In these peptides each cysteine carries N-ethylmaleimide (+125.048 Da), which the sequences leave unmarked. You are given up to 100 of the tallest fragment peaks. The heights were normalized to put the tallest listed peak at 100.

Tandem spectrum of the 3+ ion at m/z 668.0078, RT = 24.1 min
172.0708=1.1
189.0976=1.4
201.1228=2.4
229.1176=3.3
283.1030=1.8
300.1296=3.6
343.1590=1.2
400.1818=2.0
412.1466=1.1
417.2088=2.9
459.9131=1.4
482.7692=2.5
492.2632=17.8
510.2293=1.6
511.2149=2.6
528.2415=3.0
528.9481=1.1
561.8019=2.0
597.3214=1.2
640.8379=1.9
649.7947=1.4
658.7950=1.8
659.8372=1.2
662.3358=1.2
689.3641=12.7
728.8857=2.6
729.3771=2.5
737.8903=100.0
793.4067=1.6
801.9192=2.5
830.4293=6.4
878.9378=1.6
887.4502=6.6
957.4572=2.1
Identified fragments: y9^2 at 482.77, y11^2 at 561.80, y12^2 at 597.32, y13^2 at 640.84, y14^2 at 689.36, y15^2 at 737.89, y16^2 at 801.92, y17^2 at 830.43, y18^2 at 887.45, b2 at 229.12, b3 at 343.16, b4 at 400.18, b5 at 528.24, y15-H2O^2 at 728.89, y15-NH3^2 at 729.38, y16-NH3^2 at 793.41, y18-NH3^2 at 878.94, b5-H2O at 510.23, b5-NH3 at 511.21, a2 at 201.12, prec-NH3^3 at 662.34, internal NG at 172.07, internal NGQ at 300.13
Sequences that fit:
#1 VENGQPPSASAPPPRPSASR: 90%
Chemical formula: C84H136N28O29 | Error: -0.6 ppm | Explained intensity: 83% | Source protein: BY PROTMAP: gi|472587984|gb|EMS25480.1| Exocyst complex, component Exoc1 [Rhodosporidium toruloides NP11] gi|647401513|emb|CDR47803.1| RHTO0S15e02168g1_1 [Rhodosporidium toruloides] (FGENESH: predicted gene_7.444, A0A0K3CGY4) | Position in protein: 208-227 | Protein's organism: Rhodotorula toruloides | Observed mass: 2001.002 Da | Residues the ladder does not order: V1-E2, S10-A11, P12-R20

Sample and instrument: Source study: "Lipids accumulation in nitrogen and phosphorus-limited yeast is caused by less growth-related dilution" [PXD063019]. Species in the dataset: Yarrowia lipolytica and Rhodotorula toruloides. Experimental condition: strain: IFO0880; material: cells; method: label-free data-dependent acquisition, Orbitrap Fusion Lumos. Digestion protease: trypsin. The fragmentation method was HCD.